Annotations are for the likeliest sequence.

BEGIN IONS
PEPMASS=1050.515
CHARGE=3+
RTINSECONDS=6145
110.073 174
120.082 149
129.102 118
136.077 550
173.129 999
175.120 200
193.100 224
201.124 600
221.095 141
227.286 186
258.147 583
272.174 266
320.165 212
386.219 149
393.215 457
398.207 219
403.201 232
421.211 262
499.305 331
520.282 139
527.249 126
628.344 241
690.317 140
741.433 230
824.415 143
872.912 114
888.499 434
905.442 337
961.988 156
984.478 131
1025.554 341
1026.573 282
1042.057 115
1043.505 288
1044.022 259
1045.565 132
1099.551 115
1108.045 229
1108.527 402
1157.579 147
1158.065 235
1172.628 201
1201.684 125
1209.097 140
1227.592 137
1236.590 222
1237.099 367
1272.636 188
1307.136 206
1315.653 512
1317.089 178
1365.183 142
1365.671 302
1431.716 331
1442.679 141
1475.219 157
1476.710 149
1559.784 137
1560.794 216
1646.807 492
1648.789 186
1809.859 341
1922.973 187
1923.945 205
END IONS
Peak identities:
* 175.120 = y1 +R
* 272.174 = y2 +P
* 386.219 = y3 +N
* 499.305 = y4 +L
* 628.344 = y5 +E
* 741.433 = y6 +L
* 888.499 = y7 +F
* 1025.554 = y8 +H
* 1172.628 = y9 +F
* 1431.716 = y12 +DGS
* 1559.784 = y13 +Q
* 1646.807 = y14 +S
* 1809.859 = y15 +Y
* 905.442 = y15^2+
* 1922.973 = y16 +L
* 961.988 = y16^2+
* 1043.505 = y17^2+ +Y
* 1108.045 = y18^2+ +E
* 1157.579 = y19^2+ +V
* 1236.590 = y21^2+ +GT
* 1315.653 = y23^2+ +SA
* 1365.183 = y24^2+ +V
* 1475.219 = y26^2+ +GY
* 201.124 = b2 +TV
* 258.147 = b3 +G
* 421.211 = b4 +Y
* 520.282 = b5 +V
* 1227.592 = b12
* 1307.136 = y23-17^2+
* 403.201 = b4-18
* 173.129 = a2
* 393.215 = a4
* 193.100 = int(GY-28)
* 221.095 = int(GY)
* 320.165 = int(VGY)
* 110.073 = immonium H
* 120.082 = immonium F
* 136.077 = immonium Y
* 1237.099 = y21^2+ 13C
* 1560.794 = y13 13C
Best hit: TVGYVSAGTVEYLYSQDGSFHFLELNPR
Estimated confidence: secure
Runners-up: -
Mods: none
Formula: C144H209N35O45
Monoisotopic mass: 3148.5142 Da
Explained intensity: 73%
Bond coverage: 22 of 27
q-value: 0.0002
Order not fixed by the main ion series: T1-V2, S6-A7, G8-T9, D17-S19

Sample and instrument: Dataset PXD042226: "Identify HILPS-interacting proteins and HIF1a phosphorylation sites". Taxon: Homo sapiens. Recorded for this sample: material: RNA pull-down eluate; treatment: bait: biotinylated sense HILPS RNA. The digestion used trypsin. Recorded with HCD fragmentation (instrument: Q Exactive).